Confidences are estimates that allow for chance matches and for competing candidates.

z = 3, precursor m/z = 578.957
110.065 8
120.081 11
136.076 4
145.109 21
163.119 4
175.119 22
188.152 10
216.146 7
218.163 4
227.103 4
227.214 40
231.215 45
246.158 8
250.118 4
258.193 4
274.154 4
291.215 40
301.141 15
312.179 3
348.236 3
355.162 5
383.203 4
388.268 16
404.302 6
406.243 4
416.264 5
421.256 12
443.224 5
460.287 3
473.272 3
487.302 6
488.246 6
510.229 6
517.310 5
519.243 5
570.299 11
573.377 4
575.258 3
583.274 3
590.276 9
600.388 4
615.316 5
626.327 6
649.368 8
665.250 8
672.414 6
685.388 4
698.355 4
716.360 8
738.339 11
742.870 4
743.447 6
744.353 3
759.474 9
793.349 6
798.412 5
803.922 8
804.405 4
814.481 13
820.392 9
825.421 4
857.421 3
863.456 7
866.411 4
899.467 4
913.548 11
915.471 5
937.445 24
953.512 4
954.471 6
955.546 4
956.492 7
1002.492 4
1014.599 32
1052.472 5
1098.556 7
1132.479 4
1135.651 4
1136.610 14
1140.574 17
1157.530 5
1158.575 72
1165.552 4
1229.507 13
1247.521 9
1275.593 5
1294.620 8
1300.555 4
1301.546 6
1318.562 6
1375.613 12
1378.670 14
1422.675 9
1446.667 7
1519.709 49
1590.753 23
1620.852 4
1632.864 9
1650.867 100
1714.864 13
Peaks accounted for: 291.215 is y1, 406.243 is y2, 626.327 is y4, 915.471 is y7, 1052.472 is y8, 1165.552 is y9, 583.274 is y9^2+, 1422.675 is y11, 1519.709 is y12, 216.146 is b1, 570.299 is b4, 820.392 is b6, 1275.593 is y10-H2O, 188.152 is a1, 120.081 is immonium F, 136.076 is immonium Y, 145.109 is whole tag
Top candidate: (+144.10)-APEQLDAFAGYDK(+144.10) and a sodium ion in place of a proton (+21.982 Da), position not fixed by the fragments
Posterior probability: 90%
Also possible: nothing close
Species: Neisseria gonorrhoeae

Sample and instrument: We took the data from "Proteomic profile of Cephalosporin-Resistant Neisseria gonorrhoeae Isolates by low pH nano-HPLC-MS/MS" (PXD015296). The sample originates from Neisseria gonorrhoeae. Sample details: material: cells; medium: GC agar; time: 20 h growth; extract: whole-cell lysate, tryptic peptides; itraq channels: reference strain ATCC 49226 (114) and three cephalosporin-resistant clinical isolates (115, 116, 117). The digestion used trypsin. Run on Q Exactive.